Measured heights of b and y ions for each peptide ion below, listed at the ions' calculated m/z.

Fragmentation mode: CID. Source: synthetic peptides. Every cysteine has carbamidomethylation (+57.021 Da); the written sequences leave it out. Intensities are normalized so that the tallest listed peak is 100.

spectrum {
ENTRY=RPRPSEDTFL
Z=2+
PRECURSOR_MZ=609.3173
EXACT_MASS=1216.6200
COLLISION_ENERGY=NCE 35
peak_mz  Abund  label
254.161  9  b2
279.170  2  y2
297.677  1  b5 2+
362.198  6  b6 2+
380.218  1  y3
410.262  9  b3
419.712  100  b7 2+
470.236  5  b8 2+
495.245  1  y4
531.267  2  y9 2+
543.770  19  b9 2+
594.347  3  b5
624.288  1  y5
711.320  1  y6
723.390  1  b6
808.372  4  y7
838.417  2  b7
939.464  1  b8
964.473  7  y8
1061.526  5  y9
1086.533  1  b9
}

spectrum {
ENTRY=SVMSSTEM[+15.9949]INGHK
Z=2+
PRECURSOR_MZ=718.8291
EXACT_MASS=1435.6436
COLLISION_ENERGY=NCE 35
peak_mz  Abund  label
284.172  2  y2
318.148  4  b3
341.193  5  y3
358.181  1  y6 2+
405.180  5  b4
422.703  1  y7 2+
455.236  16  y4
473.227  3  y8 2+
492.212  1  b5
516.743  8  y9 2+
560.259  26  y10 2+
568.320  10  y5
625.779  100  y11 2+
645.776  2  b12 2+
675.313  4  y12 2+
722.303  1  b7
844.398  19  y7
869.338  3  b8
945.446  26  y8
982.422  4  b9
1032.478  28  y9
1096.465  5  b10
1119.510  35  y10
1153.486  2  b11
1250.550  16  y11
1290.545  9  b12
}

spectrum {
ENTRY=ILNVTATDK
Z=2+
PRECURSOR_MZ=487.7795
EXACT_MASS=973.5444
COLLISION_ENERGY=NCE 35
peak_mz  Abund  label
147.113  1  y1
227.175  26  b2
262.140  1  y2
268.140  1  y5 2+
317.674  1  y6 2+
341.218  10  b3
363.187  3  y3
374.695  2  y7 2+
431.237  2  y8 2+
434.225  5  y4
440.287  11  b4
535.272  23  y5
541.334  2  b5
612.372  1  b6
634.341  12  y6
713.419  1  b7
748.384  100  y7
828.446  1  b8
861.468  7  y8
}

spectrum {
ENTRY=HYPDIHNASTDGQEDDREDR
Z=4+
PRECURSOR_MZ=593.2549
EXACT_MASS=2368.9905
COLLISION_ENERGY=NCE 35
peak_mz  Abund  label
175.119  4  y1
192.435  1  y4 3+
255.122  1  b6 3+
257.108  1  b4 2+
269.119  1  y6 3+
288.148  10  y4 2+
290.146  9  y2
293.137  1  b7 3+
301.130  58  b2
312.134  1  y7 3+
313.650  1  b5 2+
345.662  19  y5 2+
345.826  19  b9 3+
354.820  1  y8 3+
373.827  1  y9 3+
379.509  1  b10 3+
382.180  16  b6 2+
398.182  1  b3
403.175  4  y6 2+
412.169  1  y10 3+
419.188  1  y3
439.201  21  b7 2+
445.852  1  y11 3+
467.697  1  y7 2+
474.720  15  b8 2+
474.862  15  y12 3+
513.209  82  b4
518.236  3  b9 2+
531.726  2  y8 2+
536.556  1  y14 3+
560.237  28  y9 2+
560.901  28  b15 3+
568.760  1  b10 2+
575.290  4  y4
582.242  30  y15 3+
599.243  1  b16 3+
617.750  4  y10 2+
626.273  23  b11 2+
626.293  23  b5
651.277  1  b17 3+
654.784  1  b12 2+
658.279  4  y17 3+
668.274  9  y11 2+
690.317  29  y5
690.630  29  y18 3+
711.790  36  y12 2+
718.813  1  b13 2+
732.634  8  b19 3+
744.984  27  y19 3+
747.309  38  y13 2+
763.352  2  b6
783.334  2  b14 2+
804.330  100  y14 2+
805.344  27  y6
840.848  9  b15 2+
872.859  5  y15 2+
877.395  1  b7
898.361  3  b16 2+
929.402  1  y16 2+
934.386  1  y7
948.432  4  b8
976.412  1  b17 2+
1035.441  1  y18 2+
1035.464  1  b9
1040.933  1  b18 2+
1062.445  1  y8
1116.973  1  y19 2+
1119.466  1  y9
1136.512  1  b10
1234.493  1  y10
1251.539  1  b11
1436.619  1  b13
}

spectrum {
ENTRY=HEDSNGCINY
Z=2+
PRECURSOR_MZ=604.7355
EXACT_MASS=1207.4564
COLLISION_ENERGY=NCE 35
peak_mz  Abund  label
182.081  6  y1
267.109  1  b2
292.109  1  b5 2+
296.124  38  y2
320.620  1  b6 2+
382.136  2  b3
400.635  3  b7 2+
409.208  13  y3
457.177  15  b8 2+
469.168  5  b4
514.199  60  b9 2+
569.239  8  y4
583.211  11  b5
626.260  5  y5
640.232  7  b6
740.303  3  y6
800.263  43  b7
827.335  1  y7
913.347  100  b8
942.362  1  y8
1027.390  37  b9
1071.405  1  y9
}

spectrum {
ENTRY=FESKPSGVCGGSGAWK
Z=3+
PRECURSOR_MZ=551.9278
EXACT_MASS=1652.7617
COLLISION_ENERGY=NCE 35
peak_mz  Abund  label
167.100  1  y2 2+
231.129  1  y4 2+
246.626  1  b4 2+
277.118  11  b2
295.153  1  b5 2+
303.156  1  y6 2+
331.666  1  y7 2+
333.192  1  y2
338.669  1  b6 2+
364.150  1  b3
367.179  1  b7 2+
404.229  2  y3
411.682  25  y8 2+
416.714  5  b8 2+
461.216  5  y9 2+
461.251  5  y4
489.727  2  y10 2+
492.245  2  b4
496.729  11  b9 2+
525.240  4  b10 2+
533.243  16  y11 2+
548.283  1  y5
581.769  6  y12 2+
589.298  1  b5
597.266  2  b12 2+
605.304  5  y6
625.777  2  b13 2+
645.817  4  y13 2+
661.296  1  b14 2+
662.326  26  y7
676.330  2  b6
689.333  100  y14 2+
733.352  5  b7
753.854  12  y15 2+
754.335  12  b15 2+
822.356  13  y8
832.420  11  b8
921.425  1  y9
978.446  1  y10
992.451  1  b9
1049.472  1  b10
1065.478  1  y11
1106.494  1  b11
1162.531  1  y12
1321.584  1  b14
}

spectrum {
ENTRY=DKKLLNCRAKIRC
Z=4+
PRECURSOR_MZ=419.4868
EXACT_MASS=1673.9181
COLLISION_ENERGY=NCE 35
peak_mz  Abund  label
162.441  1  b4 3+
168.078  1  y2 2+
179.048  2  y1
186.616  1  b3 2+
200.136  1  b5 3+
224.620  3  y3 2+
238.150  1  b6 3+
243.158  1  b4 2+
244.129  2  b2
268.494  3  y6 3+
288.668  1  y4 2+
299.700  3  b5 2+
321.837  1  y7 3+
324.187  1  y5 2+
335.150  4  y2
343.527  3  b8 3+
359.852  5  y8 3+
367.206  1  b9 3+
372.224  2  b3
397.546  17  y9 3+
402.237  5  y6 2+
409.905  2  b10 3+
435.241  20  y10 3+
447.599  1  b11 3+
448.234  8  y3
477.939  100  y11 3+
482.252  24  y7 2+
485.308  4  b4
514.787  7  b8 2+
520.638  4  y12 3+
550.306  1  b9 2+
576.329  1  y4
595.816  22  y9 2+
598.392  2  b5
614.353  1  b10 2+
647.366  1  y5
652.358  20  y10 2+
670.895  1  b11 2+
712.435  1  b6
716.405  3  y11 2+
748.946  1  b12 2+
803.467  1  y6
}

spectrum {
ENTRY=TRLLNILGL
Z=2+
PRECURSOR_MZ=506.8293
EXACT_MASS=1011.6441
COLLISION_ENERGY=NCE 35
peak_mz  Abund  label
189.123  29  y2
258.156  1  b2
302.207  27  y3
356.229  14  b6 2+
371.240  5  b3
412.771  39  b7 2+
415.292  10  y4
441.282  100  b8 2+
484.324  54  b4
529.334  11  y5
598.367  7  b5
642.419  2  y6
711.451  49  b6
755.503  1  y7
824.535  90  b7
881.557  39  b8
}

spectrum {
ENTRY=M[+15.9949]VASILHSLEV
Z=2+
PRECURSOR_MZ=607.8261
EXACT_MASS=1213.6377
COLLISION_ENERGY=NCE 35
peak_mz  Abund  label
247.111  9  b2
247.129  9  y2
318.148  6  b3
349.198  1  y6 2+
360.213  1  y3
384.707  1  b7 2+
405.180  1  b4
428.223  1  b8 2+
447.245  1  y4
449.256  1  y8 2+
484.765  6  b9 2+
484.774  6  y9 2+
518.264  2  b5
534.308  1  y10 2+
549.287  100  b10 2+
584.304  6  y5
631.348  2  b6
697.388  6  y6
768.407  3  b7
810.472  3  y7
855.439  2  b8
897.504  10  y8
968.523  37  b9
968.541  37  y9
1067.609  1  y10
1097.566  6  b10
}

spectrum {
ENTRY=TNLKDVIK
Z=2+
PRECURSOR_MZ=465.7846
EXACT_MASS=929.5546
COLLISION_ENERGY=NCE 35
peak_mz  Abund  label
147.113  22  y1
216.098  47  b2
229.142  1  b4 2+
260.197  11  y2
286.656  1  b5 2+
329.182  12  b3
336.190  1  b6 2+
358.239  7  y6 2+
359.265  61  y3
392.732  6  b7 2+
415.261  30  y7 2+
457.277  100  b4
474.292  17  y4
572.304  62  b5
602.387  56  y5
671.372  24  b6
715.471  89  y6
784.456  72  b7
829.514  3  y7
}